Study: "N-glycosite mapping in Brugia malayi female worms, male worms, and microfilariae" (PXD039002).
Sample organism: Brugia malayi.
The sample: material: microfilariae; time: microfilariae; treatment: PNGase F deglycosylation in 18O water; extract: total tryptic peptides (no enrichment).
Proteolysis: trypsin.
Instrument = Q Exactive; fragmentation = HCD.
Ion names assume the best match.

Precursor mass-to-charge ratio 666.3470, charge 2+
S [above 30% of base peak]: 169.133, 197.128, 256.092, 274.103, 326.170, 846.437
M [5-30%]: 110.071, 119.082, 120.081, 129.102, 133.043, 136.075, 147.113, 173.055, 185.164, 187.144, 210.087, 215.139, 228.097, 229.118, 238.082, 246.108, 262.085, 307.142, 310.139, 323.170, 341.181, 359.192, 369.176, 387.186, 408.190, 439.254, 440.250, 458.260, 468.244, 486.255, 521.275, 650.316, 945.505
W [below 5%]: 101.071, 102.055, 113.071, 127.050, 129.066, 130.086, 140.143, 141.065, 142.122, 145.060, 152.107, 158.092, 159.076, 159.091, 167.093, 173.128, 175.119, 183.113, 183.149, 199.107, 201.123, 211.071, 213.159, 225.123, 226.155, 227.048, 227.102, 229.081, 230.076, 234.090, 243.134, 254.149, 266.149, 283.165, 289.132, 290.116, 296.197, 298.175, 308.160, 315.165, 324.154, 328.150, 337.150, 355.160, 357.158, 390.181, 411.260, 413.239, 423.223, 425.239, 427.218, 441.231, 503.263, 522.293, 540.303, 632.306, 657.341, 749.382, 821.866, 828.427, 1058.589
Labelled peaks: 147.113: y1; 307.142: y2; 408.190: y3; 521.275: y4; 650.316: y5; 749.382: y6; 846.437: y7; 945.505: y8; 1058.589: y9; 173.055: b2; 274.103: b3; 387.186: b4; 486.255: b5; 129.102: y1-H2O; 130.086: y1-NH3; 289.132: y2-H2O; 290.116: y2-NH3; 390.181: y3-H2O; 503.263: y4-H2O; 632.306: y5-H2O; 828.427: y7-H2O; 256.092: b3-H2O; 369.176: b4-H2O; 468.244: b5-H2O; 145.060: a2; 246.108: a3; 359.192: a4; 458.260: a5; 657.341: precursor-H2O++; 141.065: GT-H2O internal; 159.076: GT internal; 169.133: VP-CO internal; 185.164: IV-CO internal; 187.144: TI-CO internal; 197.128: VP internal; 201.123: VE-CO internal; 213.159: IV internal; 215.139: TI internal; 225.123: EI-H2O internal; 229.118: VE internal; 234.090: TC[Carbamidomethyl]-CO internal; 243.134: EI internal; 262.085: TC[Carbamidomethyl] internal; 296.197: VPV internal; 308.160: PVE-H2O internal; 326.170: PVE internal; 411.260: TIVP internal; 425.239: VPVE internal; 439.254: PVEI internal; 540.303: PVEIT internal; 102.055: imm E; 133.043: imm C(cam)
Candidates, best first:
  N[Deamidated]GTIVPVEITC[Carbamidomethyl]K 0.99
Modifications: deamidation on N1 and carbamidomethylation on C11; Chemical formula: C57H98N14O20S; Precursor mass error: -0.6 ppm; Intensity explained: 74%; Bond coverage: 10 of 11; Protein's organism: Brugia malayi; Precursor neutral mass: 1330.679 Da; Residues the ladder does not order: N1-G2